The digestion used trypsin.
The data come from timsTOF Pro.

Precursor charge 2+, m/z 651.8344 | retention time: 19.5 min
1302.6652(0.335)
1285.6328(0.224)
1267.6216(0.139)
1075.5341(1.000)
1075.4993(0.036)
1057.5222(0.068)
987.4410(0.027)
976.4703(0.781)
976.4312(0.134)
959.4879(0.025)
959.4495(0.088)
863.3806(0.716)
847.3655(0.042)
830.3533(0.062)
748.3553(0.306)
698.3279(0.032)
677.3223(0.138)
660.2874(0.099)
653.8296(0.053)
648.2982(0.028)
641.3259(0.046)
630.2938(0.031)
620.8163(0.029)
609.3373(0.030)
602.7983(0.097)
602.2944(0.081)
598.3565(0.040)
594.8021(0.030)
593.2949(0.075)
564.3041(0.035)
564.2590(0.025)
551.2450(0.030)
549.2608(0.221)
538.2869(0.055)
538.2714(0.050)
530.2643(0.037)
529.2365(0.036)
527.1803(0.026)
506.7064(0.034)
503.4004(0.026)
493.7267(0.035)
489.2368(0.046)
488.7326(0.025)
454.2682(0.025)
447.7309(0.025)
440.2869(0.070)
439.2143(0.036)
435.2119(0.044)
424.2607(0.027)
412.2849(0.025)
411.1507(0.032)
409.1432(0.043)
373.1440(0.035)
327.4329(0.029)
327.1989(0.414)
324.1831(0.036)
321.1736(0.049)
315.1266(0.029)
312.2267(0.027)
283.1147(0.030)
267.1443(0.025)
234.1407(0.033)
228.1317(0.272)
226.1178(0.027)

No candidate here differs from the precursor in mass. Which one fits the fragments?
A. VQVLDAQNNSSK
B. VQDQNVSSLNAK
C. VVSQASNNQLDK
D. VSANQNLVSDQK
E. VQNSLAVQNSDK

Best fit: A

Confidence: high
Peaks accounted for: b2 (228.1317); y2 (234.1407); DAQ internal (315.1266); y3 (321.1736); b3 (327.1989); y4 (435.2119); b4 (440.2869); y9²⁺ (488.7326); y10²⁺ (538.2714); b5-NH3 (538.2869); y5 (549.2608); y11-H2O²⁺ (593.2949); y11²⁺ (602.2944); y11²⁺ 13C (602.7983); y6-NH3 (660.2874); y6 (677.3223); y7 (748.3553); y8 (863.3806); y9-NH3 (959.4495); y9 (976.4703); y10-H2O (1057.5222); y10 (1075.5341); precursor (1302.6652)